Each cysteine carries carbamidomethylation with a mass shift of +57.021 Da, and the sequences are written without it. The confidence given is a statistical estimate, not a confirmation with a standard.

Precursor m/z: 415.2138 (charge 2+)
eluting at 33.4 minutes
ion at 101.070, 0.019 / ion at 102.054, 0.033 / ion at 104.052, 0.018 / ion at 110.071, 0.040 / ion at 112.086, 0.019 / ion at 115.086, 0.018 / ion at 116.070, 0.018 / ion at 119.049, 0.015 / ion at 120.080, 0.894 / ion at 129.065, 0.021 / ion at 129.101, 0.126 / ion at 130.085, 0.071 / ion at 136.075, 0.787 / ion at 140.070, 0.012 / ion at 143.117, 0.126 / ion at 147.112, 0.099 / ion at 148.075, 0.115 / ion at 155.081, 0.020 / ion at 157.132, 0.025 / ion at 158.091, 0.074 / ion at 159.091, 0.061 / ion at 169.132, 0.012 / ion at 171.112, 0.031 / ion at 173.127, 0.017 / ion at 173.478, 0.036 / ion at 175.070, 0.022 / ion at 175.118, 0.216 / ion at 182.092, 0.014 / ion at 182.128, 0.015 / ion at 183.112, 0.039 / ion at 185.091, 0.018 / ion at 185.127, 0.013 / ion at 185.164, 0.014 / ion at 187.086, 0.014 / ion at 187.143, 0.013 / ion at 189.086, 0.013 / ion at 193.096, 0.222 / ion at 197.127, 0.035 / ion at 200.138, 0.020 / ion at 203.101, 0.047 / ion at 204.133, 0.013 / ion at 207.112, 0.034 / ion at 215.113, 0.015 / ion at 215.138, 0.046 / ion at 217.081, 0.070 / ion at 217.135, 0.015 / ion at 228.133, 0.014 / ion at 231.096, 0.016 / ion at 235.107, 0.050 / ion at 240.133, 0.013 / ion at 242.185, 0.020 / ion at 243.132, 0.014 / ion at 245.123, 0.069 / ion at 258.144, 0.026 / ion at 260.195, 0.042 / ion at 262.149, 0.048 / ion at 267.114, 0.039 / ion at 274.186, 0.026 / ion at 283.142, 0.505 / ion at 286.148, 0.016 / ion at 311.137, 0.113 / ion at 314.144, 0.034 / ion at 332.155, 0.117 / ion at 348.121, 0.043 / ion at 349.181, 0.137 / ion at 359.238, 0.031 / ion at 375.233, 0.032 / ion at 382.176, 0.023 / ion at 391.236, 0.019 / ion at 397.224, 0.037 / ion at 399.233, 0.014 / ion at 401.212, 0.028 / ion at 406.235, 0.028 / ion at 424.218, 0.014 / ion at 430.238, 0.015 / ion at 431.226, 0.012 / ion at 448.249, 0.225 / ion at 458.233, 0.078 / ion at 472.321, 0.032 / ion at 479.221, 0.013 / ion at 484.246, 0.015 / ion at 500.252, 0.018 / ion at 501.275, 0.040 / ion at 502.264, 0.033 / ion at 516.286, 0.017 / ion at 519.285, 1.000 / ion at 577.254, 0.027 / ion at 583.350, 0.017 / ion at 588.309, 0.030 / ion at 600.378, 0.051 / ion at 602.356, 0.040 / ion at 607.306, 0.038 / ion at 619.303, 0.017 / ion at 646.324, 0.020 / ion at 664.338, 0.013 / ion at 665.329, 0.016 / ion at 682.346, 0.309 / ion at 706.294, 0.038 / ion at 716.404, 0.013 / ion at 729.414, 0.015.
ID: FYAVSSR
Estimated confidence: 99%
Modifications: none
Elemental formula: C38H56N10O11
Theoretical neutral mass: 828.4130 Da
Bonds covered: 6 of 6
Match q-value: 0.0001
Measured neutral mass: 828.413 Da
Residues whose order the peaks leave open: none
Interpreted peaks: 112.086 is Imm-R-NH3 | 120.080 is Imm-F | 136.075 is Imm-Y | 143.117 is int. AV-CO | 158.091 is y1-NH3 | 171.112 is int. AV | 175.070 is int. SS | 175.118 is y1 | 207.112 is int. YA-CO | 235.107 is int. YA | 240.133 is int. AVS-H2O | 245.123 is y2-NH3 | 258.144 is int. AVS | 262.149 is y2 | 283.142 is a2 | 311.137 is b2 | 332.155 is y3-NH3 | 349.181 is y3 | 382.176 is b3 | 430.238 is y4-H2O | 431.226 is y4-NH3 | 448.249 is y4 | 501.275 is y5-H2O | 502.264 is y5-NH3 | 519.285 is y5 | 664.338 is y6-H2O | 682.346 is y6

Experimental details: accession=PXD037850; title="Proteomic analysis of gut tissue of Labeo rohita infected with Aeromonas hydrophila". The sample analysed here came from Labeo rohita. Experimental condition: material: intestine tissue; treatment: vehicle (PBS injection); time: 48 hours post infection. The digest was prepared with trypsin. Instrument and fragmentation method: Orbitrap Fusion, HCD.